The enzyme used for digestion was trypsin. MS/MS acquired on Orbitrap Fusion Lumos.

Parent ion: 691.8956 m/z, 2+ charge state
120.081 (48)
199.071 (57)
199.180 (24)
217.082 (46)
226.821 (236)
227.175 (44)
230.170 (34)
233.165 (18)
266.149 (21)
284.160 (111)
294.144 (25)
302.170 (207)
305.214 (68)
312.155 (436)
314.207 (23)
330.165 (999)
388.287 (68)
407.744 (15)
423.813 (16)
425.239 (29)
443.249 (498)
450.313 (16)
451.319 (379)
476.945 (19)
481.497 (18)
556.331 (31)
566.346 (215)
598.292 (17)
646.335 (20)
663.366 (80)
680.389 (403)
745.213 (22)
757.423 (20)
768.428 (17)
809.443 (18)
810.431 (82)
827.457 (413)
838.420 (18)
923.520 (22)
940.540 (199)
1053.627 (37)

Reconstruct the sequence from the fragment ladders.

Precursor at m/z 691.8956 and 2+, hence neutral mass 1381.777 Da.

y ladder from the C-terminus, baseline water + proton = 19.018:
y1 451.319: +432.301 = K(+304.21)
y2 566.346: +115.027 = D
y3 680.389: +114.043 = N
y4 827.457: +147.068 = F
y5 940.540: +113.083 = L/I
y6 1053.627: +113.087 = L/I
Remainder from the last y ion to MH+: 329.16 = a gap of unknown composition

Start at 1.007 (a proton) and follow the b series from the N-terminus:
b2 217.082: +216.075 = a mass that would fit D + T, or E + S
b3 330.165: +113.083 = L/I
b4 443.249: +113.084 = L/I
b5 556.331: +113.082 = L/I

Result: {216.075}LLLFNDK(+304.21), incomplete where a mass is shown. L stands for leucine or isoleucine, which have the same mass.

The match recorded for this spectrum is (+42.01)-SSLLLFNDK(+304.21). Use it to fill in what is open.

216.075: (+42.01)-SS, 216.075 by calculation
Total: 1381.778 Da calculated, 1381.777 Da from the precursor.

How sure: 0.99
Peak labels: 330.165 b3, 443.249 b4, 312.155 b3-H2O, 827.457 y4, 680.389 y3, 451.319 y1, 566.346 y2, 302.170 a3, 940.540 y5, 810.431 y4-NH3, 663.366 y3-NH3, 305.214 whole tag, 199.071 b2-H2O, 120.081 Imm-F, 217.082 b2, 227.175 internal LL, 1053.627 y6, 556.331 b5, 425.239 b4-H2O, 199.180 internal LL-CO, 314.207 internal SLL, 923.520 y5-NH3, 809.443 y4-H2O